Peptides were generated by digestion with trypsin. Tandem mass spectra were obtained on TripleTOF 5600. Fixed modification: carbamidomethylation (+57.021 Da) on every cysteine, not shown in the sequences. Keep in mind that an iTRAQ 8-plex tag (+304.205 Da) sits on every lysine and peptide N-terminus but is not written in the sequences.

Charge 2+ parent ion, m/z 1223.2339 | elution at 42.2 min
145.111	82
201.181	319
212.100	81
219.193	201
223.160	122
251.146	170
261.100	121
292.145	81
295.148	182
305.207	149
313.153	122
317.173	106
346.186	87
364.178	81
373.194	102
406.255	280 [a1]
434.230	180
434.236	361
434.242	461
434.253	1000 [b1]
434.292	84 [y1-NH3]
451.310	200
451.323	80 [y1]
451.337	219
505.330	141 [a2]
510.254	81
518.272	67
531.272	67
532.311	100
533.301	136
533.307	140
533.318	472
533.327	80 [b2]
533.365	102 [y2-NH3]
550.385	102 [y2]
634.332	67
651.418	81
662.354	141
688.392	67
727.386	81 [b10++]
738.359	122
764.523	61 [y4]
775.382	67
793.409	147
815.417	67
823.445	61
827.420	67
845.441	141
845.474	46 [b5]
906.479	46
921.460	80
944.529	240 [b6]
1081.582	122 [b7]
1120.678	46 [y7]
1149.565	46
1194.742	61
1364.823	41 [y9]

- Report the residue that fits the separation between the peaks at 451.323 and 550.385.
  The step is 99.062; valine (V) has residue mass 99.068 and matches it.

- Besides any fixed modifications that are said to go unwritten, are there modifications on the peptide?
  No modifications to list.

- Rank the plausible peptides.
  EVPNTVHLMQLDITVK, probability 99%

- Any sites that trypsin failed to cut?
  None present.

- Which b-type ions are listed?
  b1, b2, b5, b6, b7 and b10.